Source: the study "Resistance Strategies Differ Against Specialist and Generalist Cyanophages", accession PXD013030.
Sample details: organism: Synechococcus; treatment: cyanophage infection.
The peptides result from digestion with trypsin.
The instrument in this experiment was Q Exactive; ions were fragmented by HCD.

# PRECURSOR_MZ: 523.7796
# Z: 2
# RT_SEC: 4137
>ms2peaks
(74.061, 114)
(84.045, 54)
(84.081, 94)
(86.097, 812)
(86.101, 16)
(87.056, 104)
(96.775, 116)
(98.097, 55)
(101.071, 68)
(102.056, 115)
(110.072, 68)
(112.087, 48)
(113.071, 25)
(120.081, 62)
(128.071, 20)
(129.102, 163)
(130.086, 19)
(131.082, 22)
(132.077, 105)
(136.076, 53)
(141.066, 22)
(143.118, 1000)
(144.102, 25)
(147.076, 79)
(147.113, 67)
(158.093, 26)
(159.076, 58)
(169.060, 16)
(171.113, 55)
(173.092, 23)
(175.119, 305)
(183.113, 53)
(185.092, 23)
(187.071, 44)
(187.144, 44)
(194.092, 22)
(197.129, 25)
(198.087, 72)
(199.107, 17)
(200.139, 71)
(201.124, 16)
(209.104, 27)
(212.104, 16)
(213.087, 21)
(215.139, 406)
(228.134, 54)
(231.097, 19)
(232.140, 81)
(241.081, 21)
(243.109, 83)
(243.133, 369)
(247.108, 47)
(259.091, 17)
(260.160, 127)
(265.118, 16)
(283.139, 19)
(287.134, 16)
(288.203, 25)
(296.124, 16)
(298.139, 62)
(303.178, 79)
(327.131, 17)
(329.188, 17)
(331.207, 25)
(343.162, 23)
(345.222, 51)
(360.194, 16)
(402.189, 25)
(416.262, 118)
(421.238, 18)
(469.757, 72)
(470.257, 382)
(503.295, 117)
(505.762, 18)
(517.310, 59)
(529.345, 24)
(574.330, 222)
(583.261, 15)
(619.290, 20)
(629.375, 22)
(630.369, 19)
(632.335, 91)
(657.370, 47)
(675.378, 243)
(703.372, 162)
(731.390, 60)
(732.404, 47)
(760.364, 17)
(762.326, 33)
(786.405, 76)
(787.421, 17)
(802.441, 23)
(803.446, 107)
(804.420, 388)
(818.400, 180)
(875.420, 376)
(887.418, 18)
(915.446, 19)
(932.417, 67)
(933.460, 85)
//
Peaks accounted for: 74.06 [T immonium], 84.05 [E-H2O immonium], 86.10 [L/I immonium], 102.06 [E immonium], 112.09 [R-NH3 immonium], 158.09 [y1-NH3], 175.12 [y1], 215.14 [a2], 232.14 [y2], 243.13 [b2], 329.19 [y7-H2O²⁺], 345.22 [y3], 416.26 [y4], 517.31 [y5], 574.33 [y6], 657.37 [y7-H2O], 675.38 [y7], 786.41 [y8-H2O], 804.42 [y8], 915.45 [y9-H2O], 933.46 [y9]
Leading candidate: LEETGTALGR
P(correct): 0.99
Other candidates: nothing close
Modified residues: none | Precursor error: +4.1 ppm | Intensity explained: 40% | Bonds covered: 9 of 9 | Termini: one end was not made by the enzyme